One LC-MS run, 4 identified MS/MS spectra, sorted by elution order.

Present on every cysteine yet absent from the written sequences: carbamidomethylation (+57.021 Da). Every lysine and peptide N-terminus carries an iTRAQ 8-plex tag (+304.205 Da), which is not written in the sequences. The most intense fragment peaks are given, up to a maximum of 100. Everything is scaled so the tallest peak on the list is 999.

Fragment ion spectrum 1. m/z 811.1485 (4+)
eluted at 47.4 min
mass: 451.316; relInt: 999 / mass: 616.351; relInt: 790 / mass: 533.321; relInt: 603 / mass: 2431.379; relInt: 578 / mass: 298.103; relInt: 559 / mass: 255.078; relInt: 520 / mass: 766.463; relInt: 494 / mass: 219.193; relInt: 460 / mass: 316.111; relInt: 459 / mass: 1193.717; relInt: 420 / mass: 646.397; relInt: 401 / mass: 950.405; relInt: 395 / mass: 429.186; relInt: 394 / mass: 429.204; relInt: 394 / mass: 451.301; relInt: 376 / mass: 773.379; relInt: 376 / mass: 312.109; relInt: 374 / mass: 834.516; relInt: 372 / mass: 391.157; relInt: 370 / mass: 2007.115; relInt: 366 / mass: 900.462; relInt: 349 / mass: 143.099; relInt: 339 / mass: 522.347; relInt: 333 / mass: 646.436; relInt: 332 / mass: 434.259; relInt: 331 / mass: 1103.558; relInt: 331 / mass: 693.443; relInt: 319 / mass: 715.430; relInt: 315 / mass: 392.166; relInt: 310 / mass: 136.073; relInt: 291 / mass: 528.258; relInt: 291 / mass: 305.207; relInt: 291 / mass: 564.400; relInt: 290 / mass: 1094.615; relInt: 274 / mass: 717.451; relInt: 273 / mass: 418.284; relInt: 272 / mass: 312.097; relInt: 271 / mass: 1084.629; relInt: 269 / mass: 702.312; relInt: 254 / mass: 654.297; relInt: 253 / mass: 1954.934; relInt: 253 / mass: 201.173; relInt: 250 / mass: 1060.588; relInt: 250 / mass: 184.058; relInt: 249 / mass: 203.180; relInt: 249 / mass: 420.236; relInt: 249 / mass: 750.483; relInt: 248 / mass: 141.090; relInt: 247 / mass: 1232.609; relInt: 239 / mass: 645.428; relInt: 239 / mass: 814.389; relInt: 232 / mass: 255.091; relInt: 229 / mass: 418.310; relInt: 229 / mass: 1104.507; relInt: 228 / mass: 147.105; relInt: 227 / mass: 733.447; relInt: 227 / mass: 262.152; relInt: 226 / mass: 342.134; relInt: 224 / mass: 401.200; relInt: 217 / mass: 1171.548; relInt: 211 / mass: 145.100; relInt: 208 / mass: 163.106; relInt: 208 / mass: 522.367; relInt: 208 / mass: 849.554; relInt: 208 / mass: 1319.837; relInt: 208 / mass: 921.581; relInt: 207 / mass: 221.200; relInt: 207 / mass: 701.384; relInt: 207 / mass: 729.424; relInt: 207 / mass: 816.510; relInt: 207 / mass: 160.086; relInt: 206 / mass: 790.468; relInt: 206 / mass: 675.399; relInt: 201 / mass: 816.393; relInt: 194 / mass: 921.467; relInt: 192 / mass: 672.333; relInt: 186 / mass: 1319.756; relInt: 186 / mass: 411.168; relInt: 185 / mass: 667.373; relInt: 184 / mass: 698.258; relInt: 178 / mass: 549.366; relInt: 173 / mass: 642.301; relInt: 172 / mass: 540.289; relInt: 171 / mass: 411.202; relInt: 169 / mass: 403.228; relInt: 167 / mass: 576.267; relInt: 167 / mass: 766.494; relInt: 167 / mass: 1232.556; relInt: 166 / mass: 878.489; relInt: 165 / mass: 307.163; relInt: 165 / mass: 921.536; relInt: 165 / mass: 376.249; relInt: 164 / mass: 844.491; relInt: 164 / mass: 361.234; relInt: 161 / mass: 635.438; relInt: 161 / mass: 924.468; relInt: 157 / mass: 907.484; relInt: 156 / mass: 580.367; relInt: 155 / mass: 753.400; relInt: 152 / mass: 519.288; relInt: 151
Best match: EVISTPPGASFDYDLLEGDSDIPGTVSR
Chance of being right: 0.90
Modified residues: only the fixed ones; Theoretical neutral mass: 3240.5981 Da; Bond coverage: 9 of 27; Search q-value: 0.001; Order not fixed by the main ion series: T5-L16, E17-D21, G24-V26, S27-R28
Labelled peaks: y2 (262.152); b1 (434.259); y5 (519.288); b2 (533.321); y6 (616.351); b3 (646.397); b4-H2O (715.430); y7 (729.424); b4 (733.447); y12 (1232.556)

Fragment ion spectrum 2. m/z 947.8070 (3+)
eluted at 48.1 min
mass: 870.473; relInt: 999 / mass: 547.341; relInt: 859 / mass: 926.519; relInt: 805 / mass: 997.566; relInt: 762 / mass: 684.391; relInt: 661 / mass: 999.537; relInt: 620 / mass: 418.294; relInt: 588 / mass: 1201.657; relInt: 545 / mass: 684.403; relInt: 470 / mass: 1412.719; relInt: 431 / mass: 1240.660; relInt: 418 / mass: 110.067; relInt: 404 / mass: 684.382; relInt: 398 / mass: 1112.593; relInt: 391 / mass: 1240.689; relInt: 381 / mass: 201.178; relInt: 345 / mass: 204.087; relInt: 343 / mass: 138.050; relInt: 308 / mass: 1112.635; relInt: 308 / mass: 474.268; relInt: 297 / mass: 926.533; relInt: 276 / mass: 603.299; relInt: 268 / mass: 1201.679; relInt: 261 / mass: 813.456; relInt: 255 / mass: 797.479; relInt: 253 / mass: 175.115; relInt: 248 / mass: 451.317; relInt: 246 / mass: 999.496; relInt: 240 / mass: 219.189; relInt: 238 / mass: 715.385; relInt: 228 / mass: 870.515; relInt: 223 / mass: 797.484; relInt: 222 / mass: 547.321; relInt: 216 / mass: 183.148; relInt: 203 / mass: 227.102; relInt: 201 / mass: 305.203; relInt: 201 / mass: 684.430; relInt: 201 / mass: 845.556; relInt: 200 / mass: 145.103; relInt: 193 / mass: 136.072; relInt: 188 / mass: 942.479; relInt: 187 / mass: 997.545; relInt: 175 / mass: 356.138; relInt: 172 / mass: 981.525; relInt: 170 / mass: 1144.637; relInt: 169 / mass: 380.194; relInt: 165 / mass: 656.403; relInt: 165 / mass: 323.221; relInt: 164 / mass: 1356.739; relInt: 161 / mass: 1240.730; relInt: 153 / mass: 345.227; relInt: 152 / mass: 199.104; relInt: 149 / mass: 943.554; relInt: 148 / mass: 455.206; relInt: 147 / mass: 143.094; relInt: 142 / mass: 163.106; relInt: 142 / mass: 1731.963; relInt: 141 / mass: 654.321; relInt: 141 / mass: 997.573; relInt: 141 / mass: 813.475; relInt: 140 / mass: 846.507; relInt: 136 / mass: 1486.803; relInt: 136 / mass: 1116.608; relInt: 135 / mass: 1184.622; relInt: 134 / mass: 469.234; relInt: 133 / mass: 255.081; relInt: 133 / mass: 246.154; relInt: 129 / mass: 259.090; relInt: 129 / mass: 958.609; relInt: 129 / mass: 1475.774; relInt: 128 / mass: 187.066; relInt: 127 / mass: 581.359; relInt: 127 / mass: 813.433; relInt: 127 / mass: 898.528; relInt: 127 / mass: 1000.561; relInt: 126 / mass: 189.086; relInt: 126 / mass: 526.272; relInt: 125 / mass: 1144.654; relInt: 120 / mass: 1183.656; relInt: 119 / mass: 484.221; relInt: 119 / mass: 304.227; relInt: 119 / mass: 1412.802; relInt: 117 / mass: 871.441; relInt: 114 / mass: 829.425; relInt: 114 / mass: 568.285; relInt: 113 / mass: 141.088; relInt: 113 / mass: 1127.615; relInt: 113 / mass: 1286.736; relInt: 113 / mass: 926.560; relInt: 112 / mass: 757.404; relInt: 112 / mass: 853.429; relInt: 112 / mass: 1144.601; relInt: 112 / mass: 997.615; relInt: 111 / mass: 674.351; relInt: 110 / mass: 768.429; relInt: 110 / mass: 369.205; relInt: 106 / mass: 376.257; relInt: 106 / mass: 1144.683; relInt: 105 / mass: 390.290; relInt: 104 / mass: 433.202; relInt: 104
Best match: LEHLEAFGIDGN[Deamidated]GALEGPIEEVAR
Chance of being right: 0.90
Modified residues: deamidation on N12; Theoretical neutral mass: 2840.4499 Da; Bond coverage: 19 of 23; Protein: 5'-nucleotidase domain-containing protein (Ahy_A01g000554, A0A445EKR7); Protein positions: 98-121; Species: Arachis hypogaea; Order not fixed by the main ion series: I9-D10, G13-A14, P18-I19, A23-R24
Labelled peaks: y2 (246.154); y3 (345.227); int. EHL (380.194); b1 (418.294); int. PIEE (469.234); y4 (474.268); b2 (547.341); y5 (603.299); a3 (656.403); b3 (684.403); b10 2+ (715.385); b4 (797.484); y7 (813.456); y8-NH3 (853.429); y8 (870.473); a5 (898.528); b5 (926.519); b6 (997.566); y9 (999.496); y10 (1112.593); b7 (1144.637); b8-H2O (1183.656); b20 2+ (1184.622); b8 (1201.657); y12 (1240.660); y14 (1412.719); b11 (1486.803)

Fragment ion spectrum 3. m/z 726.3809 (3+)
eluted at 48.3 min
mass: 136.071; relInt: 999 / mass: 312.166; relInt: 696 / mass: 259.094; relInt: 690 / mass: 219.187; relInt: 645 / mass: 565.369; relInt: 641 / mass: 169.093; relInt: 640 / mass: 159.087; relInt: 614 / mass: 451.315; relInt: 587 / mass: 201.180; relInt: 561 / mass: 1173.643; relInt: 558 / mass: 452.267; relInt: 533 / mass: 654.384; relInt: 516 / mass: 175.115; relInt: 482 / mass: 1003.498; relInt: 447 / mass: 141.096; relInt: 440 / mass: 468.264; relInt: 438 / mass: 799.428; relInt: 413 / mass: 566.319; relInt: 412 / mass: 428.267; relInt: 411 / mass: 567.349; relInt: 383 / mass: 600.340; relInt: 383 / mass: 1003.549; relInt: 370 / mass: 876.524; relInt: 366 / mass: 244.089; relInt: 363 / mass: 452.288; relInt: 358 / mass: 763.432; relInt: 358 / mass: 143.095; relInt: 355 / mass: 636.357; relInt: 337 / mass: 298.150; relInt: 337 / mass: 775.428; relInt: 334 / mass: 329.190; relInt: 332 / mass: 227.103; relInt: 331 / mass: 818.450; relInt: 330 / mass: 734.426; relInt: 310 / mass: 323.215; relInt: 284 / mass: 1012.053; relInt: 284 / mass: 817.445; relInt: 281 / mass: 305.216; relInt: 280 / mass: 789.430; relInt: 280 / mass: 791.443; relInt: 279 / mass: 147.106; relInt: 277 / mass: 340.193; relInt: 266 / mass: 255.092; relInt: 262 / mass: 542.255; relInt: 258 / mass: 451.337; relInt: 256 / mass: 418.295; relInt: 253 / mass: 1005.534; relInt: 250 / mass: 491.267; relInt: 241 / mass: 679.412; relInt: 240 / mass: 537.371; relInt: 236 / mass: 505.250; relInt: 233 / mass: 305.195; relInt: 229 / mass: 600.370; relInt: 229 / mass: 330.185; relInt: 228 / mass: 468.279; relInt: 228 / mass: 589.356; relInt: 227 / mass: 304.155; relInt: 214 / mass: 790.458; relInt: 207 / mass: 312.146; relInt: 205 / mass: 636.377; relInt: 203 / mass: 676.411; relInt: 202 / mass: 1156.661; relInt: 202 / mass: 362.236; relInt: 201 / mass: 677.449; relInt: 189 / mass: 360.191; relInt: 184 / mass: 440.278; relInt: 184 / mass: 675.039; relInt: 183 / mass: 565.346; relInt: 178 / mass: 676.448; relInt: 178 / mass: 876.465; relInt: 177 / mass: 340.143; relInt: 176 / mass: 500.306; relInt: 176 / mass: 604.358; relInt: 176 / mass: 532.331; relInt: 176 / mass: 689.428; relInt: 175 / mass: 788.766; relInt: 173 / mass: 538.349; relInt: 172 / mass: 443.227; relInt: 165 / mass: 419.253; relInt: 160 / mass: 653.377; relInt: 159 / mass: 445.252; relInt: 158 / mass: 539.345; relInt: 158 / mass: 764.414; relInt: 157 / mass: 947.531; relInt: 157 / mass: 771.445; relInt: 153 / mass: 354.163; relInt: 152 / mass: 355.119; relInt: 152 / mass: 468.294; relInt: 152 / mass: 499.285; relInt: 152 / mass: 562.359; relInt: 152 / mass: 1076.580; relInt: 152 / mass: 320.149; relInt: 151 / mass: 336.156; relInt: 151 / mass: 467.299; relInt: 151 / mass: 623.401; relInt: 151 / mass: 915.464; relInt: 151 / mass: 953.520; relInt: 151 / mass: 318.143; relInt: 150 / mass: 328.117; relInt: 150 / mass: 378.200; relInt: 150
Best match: YVSYWPAELYTAVPGR selected as M+1
Chance of being right: 0.99
Modified residues: only the fixed ones; Theoretical neutral mass: 2175.1307 Da; Bond coverage: 11 of 15; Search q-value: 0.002; Protein: Mannosyl-oligosaccharide glucosidase (Ahy_B03g061827, A0A444ZS71); Protein positions: 425-440; Species: Arachis hypogaea; Order not fixed by the main ion series: E8-Y10, T11-A12, P14-G15
Labelled peaks: y1 (175.115); intact tag (305.216); y3-NH3 (312.166); y3 (329.190); y4 (428.267); a1 (440.278); b1 (468.279); a2 (539.345); b2 (567.349); y6 (600.340); b3-H2O (636.357); b3 (654.384); b4-H2O (799.428); b4 (817.445); b4 M+1 (818.450); y9 (1005.534); y10 (1076.580); y11 (1173.643)

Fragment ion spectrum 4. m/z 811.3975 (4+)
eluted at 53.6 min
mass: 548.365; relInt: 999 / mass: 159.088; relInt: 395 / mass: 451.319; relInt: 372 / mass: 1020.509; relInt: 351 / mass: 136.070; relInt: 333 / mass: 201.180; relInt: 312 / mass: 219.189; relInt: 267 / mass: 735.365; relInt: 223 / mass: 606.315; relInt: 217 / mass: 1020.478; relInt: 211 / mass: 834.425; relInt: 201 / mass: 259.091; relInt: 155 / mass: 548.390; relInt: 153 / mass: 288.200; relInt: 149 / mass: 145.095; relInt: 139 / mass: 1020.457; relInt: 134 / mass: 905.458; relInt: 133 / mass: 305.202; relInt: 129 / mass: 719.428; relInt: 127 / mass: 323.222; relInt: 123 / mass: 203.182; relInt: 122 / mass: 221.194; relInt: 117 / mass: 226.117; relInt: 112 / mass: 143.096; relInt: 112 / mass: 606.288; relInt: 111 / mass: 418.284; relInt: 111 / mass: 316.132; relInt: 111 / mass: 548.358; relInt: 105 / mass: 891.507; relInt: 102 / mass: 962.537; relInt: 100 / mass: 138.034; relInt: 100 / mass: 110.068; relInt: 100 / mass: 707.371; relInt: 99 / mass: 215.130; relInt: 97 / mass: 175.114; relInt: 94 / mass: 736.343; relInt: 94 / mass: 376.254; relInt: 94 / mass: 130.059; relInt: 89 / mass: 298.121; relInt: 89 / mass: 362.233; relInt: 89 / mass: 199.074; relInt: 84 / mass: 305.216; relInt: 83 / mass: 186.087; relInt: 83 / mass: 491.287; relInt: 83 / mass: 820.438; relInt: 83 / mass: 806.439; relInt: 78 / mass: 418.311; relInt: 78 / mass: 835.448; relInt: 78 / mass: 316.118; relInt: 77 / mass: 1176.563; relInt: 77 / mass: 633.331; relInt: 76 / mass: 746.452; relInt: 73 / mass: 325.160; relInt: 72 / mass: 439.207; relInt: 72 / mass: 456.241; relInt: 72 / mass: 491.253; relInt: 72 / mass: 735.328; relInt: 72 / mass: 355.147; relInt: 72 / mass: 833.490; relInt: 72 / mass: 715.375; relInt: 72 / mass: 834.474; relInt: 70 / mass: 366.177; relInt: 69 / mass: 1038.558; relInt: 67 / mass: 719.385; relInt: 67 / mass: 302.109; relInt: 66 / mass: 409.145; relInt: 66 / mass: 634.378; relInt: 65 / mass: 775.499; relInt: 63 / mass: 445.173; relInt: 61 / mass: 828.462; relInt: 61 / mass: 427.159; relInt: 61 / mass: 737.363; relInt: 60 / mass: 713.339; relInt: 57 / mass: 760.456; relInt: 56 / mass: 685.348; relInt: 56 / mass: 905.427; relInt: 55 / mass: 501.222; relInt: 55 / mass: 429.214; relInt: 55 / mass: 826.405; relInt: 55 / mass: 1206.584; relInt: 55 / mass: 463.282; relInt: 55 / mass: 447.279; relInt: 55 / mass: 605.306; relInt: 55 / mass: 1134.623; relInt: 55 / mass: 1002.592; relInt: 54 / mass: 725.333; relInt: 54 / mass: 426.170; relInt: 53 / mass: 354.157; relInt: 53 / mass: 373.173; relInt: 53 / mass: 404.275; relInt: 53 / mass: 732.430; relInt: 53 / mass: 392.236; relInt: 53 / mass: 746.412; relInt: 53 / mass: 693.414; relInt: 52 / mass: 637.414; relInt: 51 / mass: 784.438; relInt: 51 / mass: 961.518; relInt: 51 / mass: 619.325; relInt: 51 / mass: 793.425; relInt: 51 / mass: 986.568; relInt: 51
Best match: GEDEVADWQGQEWELYLDNLPK
Chance of being right: 0.90
Modified residues: only the fixed ones; Theoretical neutral mass: 3241.6029 Da; Bond coverage: 8 of 21; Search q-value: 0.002; Termini: one end was not made by the enzyme; Order not fixed by the main ion series: E2-D3, E4-V5, W8-D18, N19-L20
Labelled peaks: b1 (362.233); int. EWE-H2O (427.159); int. WEL (429.214); int. EWE (445.173); y1 (451.319); a2 (463.282); y2 (548.365); b3 (606.315); y4 (775.499); b5 (834.425); b6 (905.458); y6-NH3 (986.568); b7 (1020.478)

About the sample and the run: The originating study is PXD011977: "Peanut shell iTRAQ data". Sampled organism(s): Arachis hypogaea. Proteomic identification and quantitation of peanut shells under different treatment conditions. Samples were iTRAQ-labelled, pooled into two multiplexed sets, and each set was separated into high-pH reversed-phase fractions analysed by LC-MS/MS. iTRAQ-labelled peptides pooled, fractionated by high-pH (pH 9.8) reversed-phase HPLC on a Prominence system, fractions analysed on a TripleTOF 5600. Conditions of this sample: run type: fraction series; material: shell; extract: high-pH reversed-phase peptide fraction; itraq channels: mixed treatment conditions. Digestion: trypsin. The mass spectrometer used for acquisition was TripleTOF 5600.